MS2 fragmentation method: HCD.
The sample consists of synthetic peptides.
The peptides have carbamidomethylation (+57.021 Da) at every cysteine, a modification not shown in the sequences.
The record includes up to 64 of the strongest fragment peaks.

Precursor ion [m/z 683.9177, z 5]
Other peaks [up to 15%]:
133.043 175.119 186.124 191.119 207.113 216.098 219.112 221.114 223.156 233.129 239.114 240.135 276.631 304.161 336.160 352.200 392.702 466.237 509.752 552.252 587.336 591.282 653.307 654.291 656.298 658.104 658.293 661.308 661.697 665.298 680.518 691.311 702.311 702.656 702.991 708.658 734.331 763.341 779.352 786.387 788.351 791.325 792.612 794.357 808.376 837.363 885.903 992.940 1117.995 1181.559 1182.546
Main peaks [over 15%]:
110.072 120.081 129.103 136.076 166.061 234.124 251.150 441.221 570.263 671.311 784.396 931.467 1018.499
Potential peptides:
1. IHTGEKPYQCNQCGKAFSQYSFLTEHER	very likely
Modified residues: only the fixed ones
Molecular formula: C148H219N43O47S2
Calculated monoisotopic mass: 3414.5510 Da
Mass error: +0.3 ppm
Share of listed intensity explained: 74%
Measured neutral mass: 3414.552 Da
Peak labels:
mz,ion
671.311,y5
120.081,F immonium
251.150,b2
136.076,Y immonium
784.396,y6
441.221,y3
931.467,y7
570.263,y4
1018.499,y8
110.072,H immonium
175.119,y1
223.156,a2
336.160,y5(2+)
1181.559,y9
392.702,y6(2+)
702.991,b18(3+)
216.098,SQ internal
654.291,y5-NH3
352.200,b3
221.114,y3(2+)
239.114,HT internal
191.119,AF-CO internal
304.161,y2
133.043,C(cam) immonium
509.752,y8(2+)
653.307,y5-H2O
837.363,b14(2+)
186.124,GK internal
466.237,y7(2+)
656.298,b11-NH3(2+)
276.631,y4-H2O(2+)
591.282,y9(2+)
552.252,y4-H2O
219.112,AF internal
680.518,p-NH3(5+)